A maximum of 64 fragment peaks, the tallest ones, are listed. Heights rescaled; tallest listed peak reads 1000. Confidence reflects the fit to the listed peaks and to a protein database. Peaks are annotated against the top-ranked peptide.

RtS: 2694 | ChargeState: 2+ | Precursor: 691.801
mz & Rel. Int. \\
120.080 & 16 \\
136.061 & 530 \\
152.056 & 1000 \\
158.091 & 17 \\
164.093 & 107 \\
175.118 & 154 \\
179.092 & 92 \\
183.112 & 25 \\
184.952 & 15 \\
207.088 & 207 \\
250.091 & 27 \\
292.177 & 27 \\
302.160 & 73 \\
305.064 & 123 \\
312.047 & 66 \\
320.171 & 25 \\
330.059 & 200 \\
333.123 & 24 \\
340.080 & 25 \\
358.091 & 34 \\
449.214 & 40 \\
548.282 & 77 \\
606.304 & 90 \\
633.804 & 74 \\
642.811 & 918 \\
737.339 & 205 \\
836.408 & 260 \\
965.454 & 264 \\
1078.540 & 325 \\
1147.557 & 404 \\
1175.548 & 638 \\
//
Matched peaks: 158.091: y1-NH3; 175.118: y1; 207.088: b2-H3PO4; 305.064: b2; 320.171: b3-H3PO4; 333.123: internal-MNS; 449.214: b4-H3PO4; 548.282: b5-H3PO4; 606.304: y5; 642.811: p-H3PO4++; 737.339: y6; 836.408: y7; 965.454: y8; 1078.540: y9; 1147.557: y10-H3PO4
Ranking:
1) HS[Phospho]LEVMNSMVR: 0.99
Molecular formula: C53H92N17O20PS2 | Theoretical neutral mass: 1381.5884 Da | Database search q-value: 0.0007 | Protein: Tyrosine-protein phosphatase non-receptor type 14 (PTPN14, Q15678) | Residues: 641-651 | Species: Homo sapiens | Order not shown by the fragments: H1-S2, N7-V10

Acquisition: Organism of origin: Homo sapiens. Conditions of this sample: material: cancer cell line. The digestion used trypsin. Measured on Q Exactive Plus.